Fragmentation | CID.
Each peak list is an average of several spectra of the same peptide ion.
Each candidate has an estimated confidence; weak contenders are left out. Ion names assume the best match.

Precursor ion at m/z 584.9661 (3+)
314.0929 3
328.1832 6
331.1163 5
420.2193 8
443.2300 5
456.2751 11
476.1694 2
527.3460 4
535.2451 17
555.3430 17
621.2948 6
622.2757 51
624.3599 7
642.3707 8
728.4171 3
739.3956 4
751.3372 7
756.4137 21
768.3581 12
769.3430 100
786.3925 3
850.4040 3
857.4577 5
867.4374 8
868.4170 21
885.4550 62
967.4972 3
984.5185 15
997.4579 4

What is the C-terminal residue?
Residue: lysine (K).

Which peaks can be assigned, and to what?
328.1832: int. LDV, 331.1163: int. SNE, 420.2193: y3, 443.2300: b8^2, 456.2751: b4, 476.1694: int. SN(+0.98)C(+57.02)L, 527.3460: a5, 535.2451: y4, 555.3430: b5, 622.2757: y5, 624.3599: b6-18, 642.3707: b6, 728.4171: a7, 739.3956: b7-17, 751.3372: y6-18, 756.4137: b7, 769.3430: y6, 850.4040: y7-18, 857.4577: a8, 867.4374: b8-18, 868.4170: y7, 885.4550: b8, 967.4972: b9-17, 984.5185: b9, 997.4579: y8

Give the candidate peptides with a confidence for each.
KLDVVSNEVFSN(+0.98)C(+57.02)LK (confident)

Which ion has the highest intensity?
m/z 769.3430 is identified as y6, representing the last 6 residues (FSNCLK), charge 1+.

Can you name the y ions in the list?
y3, y4, y5, y6, y7 and y8.